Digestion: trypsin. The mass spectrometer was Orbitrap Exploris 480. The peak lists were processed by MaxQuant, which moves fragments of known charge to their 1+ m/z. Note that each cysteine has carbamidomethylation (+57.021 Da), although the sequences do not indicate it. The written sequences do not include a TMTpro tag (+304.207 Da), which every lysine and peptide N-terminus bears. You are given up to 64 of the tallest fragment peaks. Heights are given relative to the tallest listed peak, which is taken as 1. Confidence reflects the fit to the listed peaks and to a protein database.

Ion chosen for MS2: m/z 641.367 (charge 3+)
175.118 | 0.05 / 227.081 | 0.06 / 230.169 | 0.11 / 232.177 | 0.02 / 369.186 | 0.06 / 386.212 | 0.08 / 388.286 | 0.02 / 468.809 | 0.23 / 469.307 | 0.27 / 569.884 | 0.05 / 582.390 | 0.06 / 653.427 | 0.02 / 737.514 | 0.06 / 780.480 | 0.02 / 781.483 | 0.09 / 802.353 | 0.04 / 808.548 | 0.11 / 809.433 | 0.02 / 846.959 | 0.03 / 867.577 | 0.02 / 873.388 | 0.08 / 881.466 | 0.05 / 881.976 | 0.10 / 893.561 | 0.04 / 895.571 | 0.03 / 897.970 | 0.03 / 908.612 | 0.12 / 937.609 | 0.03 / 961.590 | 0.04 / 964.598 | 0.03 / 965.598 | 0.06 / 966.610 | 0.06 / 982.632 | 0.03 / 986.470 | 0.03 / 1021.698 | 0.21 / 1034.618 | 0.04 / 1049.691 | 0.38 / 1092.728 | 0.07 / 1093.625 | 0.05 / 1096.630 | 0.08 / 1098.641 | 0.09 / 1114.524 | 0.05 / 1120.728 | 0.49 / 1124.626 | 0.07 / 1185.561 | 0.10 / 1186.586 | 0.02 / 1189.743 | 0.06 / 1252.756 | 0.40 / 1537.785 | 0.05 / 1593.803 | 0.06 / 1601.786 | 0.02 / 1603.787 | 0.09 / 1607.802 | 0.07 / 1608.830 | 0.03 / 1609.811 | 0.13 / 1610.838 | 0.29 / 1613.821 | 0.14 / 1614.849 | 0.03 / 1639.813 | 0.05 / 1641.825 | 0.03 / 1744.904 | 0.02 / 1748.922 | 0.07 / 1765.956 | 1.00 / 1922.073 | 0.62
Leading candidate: KAQIACQQPNR 99%
Theoretical neutral mass: 1921.0813 Da
Matched intensity: 40%
Bonds covered: 7 of 10
Observed mass: 1921.079 Da
Residues whose order the peaks leave open: C6-Q8, P9-N10
Fragment matches:
175.118 y1
369.186 y3-NH3
386.212 y3
468.809 b3²⁺
737.514 b1
802.353 y6
808.548 b2
873.388 y7
908.612 a3
986.470 y8
1021.698 a4
1049.691 b4
1092.728 a5
1114.524 y9
1120.728 b5
1185.561 y10
1922.073 precursor